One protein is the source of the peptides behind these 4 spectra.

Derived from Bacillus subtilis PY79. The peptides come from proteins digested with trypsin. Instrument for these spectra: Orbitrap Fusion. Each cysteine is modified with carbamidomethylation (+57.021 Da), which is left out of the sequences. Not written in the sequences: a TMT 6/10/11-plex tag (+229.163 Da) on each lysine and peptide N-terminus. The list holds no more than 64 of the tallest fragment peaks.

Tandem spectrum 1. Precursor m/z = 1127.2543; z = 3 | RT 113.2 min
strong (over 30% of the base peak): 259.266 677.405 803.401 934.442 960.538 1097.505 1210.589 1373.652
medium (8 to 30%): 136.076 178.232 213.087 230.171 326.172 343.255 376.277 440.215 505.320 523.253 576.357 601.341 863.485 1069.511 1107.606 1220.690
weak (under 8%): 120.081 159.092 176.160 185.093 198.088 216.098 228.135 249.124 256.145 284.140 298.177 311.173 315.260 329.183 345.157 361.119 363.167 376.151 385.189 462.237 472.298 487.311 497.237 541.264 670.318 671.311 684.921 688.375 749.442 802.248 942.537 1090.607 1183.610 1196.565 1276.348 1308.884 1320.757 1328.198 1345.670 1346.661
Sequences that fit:
* IEESDMYLYPDLNTFVIFPWTAEK - 90%
Fragment matches: 120.081 = immonium F, 136.076 = immonium Y, 159.092 = immonium W, 185.093 = PD-CO internal, 198.088 = NT-H2O internal, 213.087 = PD internal, 216.098 = NT internal, 228.135 = LN internal, 230.171 = intact tag, 249.124 = TF internal, 256.145 = PW-CO internal, 284.140 = PW internal, 311.173 = LNT-H2O internal, 315.260 = a1, 326.172 = PDL internal, 329.183 = LNT internal, 343.255 = b1, 345.157 = NTF-H2O internal, 363.167 = NTF internal, 376.151 = YPD internal, 376.277 = y1, 385.189 = PWT internal, 440.215 = PDLN internal, 462.237 = NTFV internal, 472.298 = b2, 487.311 = y2-H2O, 505.320 = y2, 541.264 = PDLNT internal, 576.357 = y3, 601.341 = b3, 677.405 = y4, 688.375 = b4, 803.401 = b5, 863.485 = y5, 934.442 = b6, 960.538 = y6, 1069.511 = a7, 1097.505 = b7, 1107.606 = y7, 1210.589 = b8, 1220.690 = y8, 1373.652 = b9

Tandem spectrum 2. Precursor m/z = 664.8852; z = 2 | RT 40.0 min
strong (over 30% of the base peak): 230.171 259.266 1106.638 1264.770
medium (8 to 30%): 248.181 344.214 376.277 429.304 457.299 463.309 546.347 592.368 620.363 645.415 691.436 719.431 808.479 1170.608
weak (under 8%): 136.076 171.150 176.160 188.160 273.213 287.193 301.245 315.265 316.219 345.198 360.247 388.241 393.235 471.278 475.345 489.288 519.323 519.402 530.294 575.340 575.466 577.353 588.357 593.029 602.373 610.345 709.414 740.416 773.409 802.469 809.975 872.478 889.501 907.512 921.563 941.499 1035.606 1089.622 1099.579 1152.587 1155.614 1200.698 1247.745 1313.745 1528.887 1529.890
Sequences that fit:
* NIYVM[Oxidation]SK - 99%
Fragment matches: 136.076 = immonium Y, 230.171 = intact tag, 316.219 = a1, 344.214 = b1, 376.277 = y1, 429.304 = a2, 457.299 = b2, 463.309 = y2, 546.347 = y3-CH4SO, 592.368 = a3, 610.345 = y3, 620.363 = b3, 645.415 = y4-CH4SO, 691.436 = a4, 709.414 = y4, 719.431 = b4, 802.469 = b5-CH4SO, 808.479 = y5-CH4SO, 872.478 = y5, 889.501 = b6-CH4SO, 921.563 = y6-CH4SO

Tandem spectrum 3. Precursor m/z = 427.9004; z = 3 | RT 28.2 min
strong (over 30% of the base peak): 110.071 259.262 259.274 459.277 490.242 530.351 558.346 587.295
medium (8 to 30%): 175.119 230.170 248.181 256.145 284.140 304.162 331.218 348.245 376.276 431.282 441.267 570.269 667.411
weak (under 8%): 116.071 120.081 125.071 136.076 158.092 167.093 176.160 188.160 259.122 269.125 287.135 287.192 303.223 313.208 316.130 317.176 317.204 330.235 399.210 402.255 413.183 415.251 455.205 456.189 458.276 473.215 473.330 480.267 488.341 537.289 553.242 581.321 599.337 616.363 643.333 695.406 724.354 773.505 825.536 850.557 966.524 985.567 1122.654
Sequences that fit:
* TQVHPWER - 99%
Fragment matches: 110.071 = immonium H, 158.092 = y1-NH3, 175.119 = y1, 230.170 = intact tag, 256.145 = PW-CO internal, 284.140 = PW internal, 287.135 = y2-NH3, 303.223 = a1, 304.162 = y2, 316.130 = WE internal, 331.218 = b1, 413.183 = PWE internal, 431.282 = a2, 441.267 = b2-H2O, 459.277 = b2, 473.215 = y3-NH3, 490.242 = y3, 530.351 = a3, 558.346 = b3, 570.269 = y4-NH3, 587.295 = y4, 667.411 = a4, 695.406 = b4, 724.354 = y5

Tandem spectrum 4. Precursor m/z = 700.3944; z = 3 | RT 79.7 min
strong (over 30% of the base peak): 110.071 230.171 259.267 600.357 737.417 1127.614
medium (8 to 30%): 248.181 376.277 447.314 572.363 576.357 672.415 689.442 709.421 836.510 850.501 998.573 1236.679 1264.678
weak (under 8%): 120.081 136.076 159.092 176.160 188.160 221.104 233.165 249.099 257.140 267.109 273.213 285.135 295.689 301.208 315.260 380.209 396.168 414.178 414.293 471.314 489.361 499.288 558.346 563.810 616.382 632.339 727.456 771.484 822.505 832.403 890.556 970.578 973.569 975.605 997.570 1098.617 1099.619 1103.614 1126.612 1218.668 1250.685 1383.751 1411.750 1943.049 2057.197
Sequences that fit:
* ALGEHLFEHFIEAK - 99%
Fragment matches: 110.071 = immonium H, 120.081 = immonium F, 230.171 = intact tag, 249.099 = EH-H2O internal, 257.140 = HF-CO internal, 267.109 = EH internal, 273.213 = a1, 285.135 = HF internal, 301.208 = b1, 376.277 = y1, 396.168 = FEH-H2O internal, 414.178 = FEH internal, 414.293 = b2, 447.314 = y2, 471.314 = b3, 499.288 = b7(2+), 558.346 = y3-H2O, 563.810 = b8(2+), 572.363 = a4, 576.357 = y3, 600.357 = b4, 632.339 = b9(2+), 672.415 = y4-NH3, 689.442 = y4, 709.421 = a5, 737.417 = b5, 822.505 = a6, 836.510 = y5, 850.501 = b6, 973.569 = y6, 997.570 = b7, 1098.617 = a8, 1099.619 = a8 13C, 1126.612 = b8

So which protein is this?
Glutamine synthetase (glnA, P12425).

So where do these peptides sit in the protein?
IEESDMYLYPDLNTFVIFPWTAEK (63-86), NIYVMSK (371-377), ALGEHLFEHFIEAK (408-421), TQVHPWER (430-437).

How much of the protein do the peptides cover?
Coverage = 53/444 residues = 12%.